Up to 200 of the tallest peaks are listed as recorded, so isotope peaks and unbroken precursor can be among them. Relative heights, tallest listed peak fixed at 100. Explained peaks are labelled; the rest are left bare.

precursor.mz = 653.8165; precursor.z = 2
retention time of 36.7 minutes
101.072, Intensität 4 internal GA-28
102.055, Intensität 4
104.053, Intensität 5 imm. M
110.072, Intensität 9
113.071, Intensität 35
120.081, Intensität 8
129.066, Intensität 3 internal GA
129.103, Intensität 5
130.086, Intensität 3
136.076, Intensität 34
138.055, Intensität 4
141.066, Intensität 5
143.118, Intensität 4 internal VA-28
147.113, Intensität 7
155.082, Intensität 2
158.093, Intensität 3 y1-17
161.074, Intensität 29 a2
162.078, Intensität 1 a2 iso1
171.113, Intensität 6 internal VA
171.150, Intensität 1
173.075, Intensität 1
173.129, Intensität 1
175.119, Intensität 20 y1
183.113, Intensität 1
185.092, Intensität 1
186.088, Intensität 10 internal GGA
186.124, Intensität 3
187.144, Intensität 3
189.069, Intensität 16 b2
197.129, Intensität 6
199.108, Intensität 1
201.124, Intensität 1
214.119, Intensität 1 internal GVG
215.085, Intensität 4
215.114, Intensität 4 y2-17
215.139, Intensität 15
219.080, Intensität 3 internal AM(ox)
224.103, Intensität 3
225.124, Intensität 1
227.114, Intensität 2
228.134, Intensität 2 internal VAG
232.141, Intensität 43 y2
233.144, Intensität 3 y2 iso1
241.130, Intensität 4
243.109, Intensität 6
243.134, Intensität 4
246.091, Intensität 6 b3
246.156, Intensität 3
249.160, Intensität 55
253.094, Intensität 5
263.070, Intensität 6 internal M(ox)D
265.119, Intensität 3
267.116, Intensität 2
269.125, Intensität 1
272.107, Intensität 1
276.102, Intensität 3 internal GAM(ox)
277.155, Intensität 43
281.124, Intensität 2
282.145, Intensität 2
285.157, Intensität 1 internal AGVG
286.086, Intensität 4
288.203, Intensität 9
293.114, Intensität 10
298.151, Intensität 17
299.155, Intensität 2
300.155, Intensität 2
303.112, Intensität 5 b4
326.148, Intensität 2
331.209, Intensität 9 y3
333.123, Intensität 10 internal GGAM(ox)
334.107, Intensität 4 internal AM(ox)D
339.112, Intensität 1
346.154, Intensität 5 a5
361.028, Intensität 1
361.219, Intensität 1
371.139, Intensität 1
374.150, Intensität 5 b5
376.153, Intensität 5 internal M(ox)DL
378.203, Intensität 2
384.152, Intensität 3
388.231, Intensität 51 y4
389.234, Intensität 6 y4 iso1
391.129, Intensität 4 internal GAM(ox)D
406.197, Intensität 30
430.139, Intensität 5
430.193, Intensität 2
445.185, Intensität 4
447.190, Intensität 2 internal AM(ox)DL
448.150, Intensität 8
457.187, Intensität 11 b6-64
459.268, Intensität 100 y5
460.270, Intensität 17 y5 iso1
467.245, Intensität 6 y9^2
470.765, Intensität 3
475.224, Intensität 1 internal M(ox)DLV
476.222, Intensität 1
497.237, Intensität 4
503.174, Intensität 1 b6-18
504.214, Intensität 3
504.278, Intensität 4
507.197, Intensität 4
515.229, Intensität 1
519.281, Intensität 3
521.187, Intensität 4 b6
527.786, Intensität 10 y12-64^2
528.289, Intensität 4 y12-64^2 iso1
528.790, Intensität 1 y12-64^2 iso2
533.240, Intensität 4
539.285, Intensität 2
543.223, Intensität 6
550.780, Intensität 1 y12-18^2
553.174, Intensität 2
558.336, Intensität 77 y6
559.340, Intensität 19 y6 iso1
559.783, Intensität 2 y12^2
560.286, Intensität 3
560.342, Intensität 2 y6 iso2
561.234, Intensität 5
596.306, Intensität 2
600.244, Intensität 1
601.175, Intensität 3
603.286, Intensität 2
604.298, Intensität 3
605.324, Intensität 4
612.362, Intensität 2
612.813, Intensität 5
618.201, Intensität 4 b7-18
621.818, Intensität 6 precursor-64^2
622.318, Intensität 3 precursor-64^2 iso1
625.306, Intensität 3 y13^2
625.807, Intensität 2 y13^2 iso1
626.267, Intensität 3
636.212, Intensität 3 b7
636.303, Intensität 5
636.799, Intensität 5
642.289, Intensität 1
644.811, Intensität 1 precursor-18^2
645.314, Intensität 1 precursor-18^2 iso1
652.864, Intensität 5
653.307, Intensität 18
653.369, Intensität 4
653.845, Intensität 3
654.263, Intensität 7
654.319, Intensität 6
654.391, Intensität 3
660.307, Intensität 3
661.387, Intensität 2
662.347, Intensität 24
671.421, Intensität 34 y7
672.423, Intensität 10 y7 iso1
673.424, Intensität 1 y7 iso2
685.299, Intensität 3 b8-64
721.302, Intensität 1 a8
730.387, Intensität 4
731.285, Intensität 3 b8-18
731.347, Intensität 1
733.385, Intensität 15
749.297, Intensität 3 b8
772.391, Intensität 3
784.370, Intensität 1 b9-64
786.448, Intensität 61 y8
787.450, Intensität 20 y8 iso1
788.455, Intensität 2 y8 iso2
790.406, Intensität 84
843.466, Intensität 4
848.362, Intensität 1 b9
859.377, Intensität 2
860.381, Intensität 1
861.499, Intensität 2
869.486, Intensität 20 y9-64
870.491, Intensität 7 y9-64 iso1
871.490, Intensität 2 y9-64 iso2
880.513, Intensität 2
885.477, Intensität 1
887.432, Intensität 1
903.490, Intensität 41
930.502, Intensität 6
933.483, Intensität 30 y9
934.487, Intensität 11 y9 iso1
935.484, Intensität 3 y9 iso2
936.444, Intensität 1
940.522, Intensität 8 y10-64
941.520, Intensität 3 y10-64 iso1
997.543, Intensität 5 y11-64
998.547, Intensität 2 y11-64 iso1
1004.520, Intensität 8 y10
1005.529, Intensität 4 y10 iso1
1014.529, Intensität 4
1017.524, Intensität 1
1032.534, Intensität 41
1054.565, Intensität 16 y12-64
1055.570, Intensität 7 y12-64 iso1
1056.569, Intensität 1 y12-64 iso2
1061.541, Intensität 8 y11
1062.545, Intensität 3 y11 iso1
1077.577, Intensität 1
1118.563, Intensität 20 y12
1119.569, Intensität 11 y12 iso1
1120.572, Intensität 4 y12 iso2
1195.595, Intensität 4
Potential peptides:
1. GMGGAM(ox)DLVAGVGR: high, 99%
PTMs: oxidation on M6; Calculated mass: 1305.6169 Da; Share of listed intensity explained: 53%; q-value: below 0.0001; From protein: CoA transferase subunit B (H16_A1332, Q0KBZ9); Measured neutral mass: 1305.618 Da

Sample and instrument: The specimen is from Cupriavidus necator H16. Sample conditions: strain: H16 (DSM 428); genome: GCA_000009285.2; material: whole cells; setting: chemostat steady state; medium: minimal medium, ammonium limitation (fructose carbon source); dilution rate: 0.25 per hour. Digested with trypsin. Fragment spectra were generated by HCD and measured on Q Exactive HF.